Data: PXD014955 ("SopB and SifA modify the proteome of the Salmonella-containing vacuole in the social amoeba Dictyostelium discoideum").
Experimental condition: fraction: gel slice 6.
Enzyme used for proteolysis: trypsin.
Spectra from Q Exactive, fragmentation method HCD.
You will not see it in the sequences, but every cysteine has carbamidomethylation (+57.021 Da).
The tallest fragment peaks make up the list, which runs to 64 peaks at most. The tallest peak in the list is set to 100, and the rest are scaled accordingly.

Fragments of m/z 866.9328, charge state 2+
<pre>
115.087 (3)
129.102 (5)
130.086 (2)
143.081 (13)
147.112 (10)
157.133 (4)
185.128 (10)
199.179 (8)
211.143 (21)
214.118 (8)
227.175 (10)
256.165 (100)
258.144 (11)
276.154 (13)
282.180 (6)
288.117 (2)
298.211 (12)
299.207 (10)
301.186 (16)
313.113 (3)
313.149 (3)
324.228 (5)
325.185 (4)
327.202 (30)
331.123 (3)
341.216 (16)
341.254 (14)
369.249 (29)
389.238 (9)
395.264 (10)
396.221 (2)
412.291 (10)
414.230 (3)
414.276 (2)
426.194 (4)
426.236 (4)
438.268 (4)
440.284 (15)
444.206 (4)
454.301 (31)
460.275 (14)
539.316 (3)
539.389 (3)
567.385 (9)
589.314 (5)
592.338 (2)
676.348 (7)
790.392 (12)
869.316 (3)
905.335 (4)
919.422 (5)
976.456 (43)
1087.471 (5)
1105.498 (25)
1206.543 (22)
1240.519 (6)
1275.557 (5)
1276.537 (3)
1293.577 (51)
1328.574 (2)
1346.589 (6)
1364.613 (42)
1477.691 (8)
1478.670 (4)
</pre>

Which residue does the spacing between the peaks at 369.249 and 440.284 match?
The difference is 71.035, which corresponds to alanine (A), residue mass 71.037.

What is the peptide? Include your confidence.
AALLASTEGENSEAIEK, probability 99%

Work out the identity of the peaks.
b3 = 256.165 | y12 = 1293.577 | y9 = 976.456 | y13 = 1364.613 | b4 = 369.249 | y10 = 1105.498 | y11 = 1206.543 | b5 = 440.284 | y4 = 460.275 | a4 = 341.254 | b2 = 143.081 | y2 = 276.154 | internal ALL = 298.211 | y7 = 790.392 | y2-H2O = 258.144 | a5 = 412.291 | y1 = 147.112 | internal AL = 185.128 | internal LL = 227.175 | y3 = 389.238 | internal LL-CO = 199.179 | y14 = 1477.691 | y6 = 676.348 | y13-H2O = 1346.589 | y5 = 589.314 | y1-H2O = 129.102 | y12-H2O = 1275.557 | internal AL-CO = 157.133 | a2 = 115.087 | internal ENS = 331.123 | internal ENS-H2O = 313.113 | y1-NH3 = 130.086 | internal TEG = 288.117

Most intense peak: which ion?
m/z 256.165: b3, the first 3 residues (AAL), charge 1+.

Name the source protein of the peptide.
Eukaryotic translation initiation factor 2 subunit 2 (eif2s2, Q54T27, Dictyostelium discoideum), residues 66 to 82.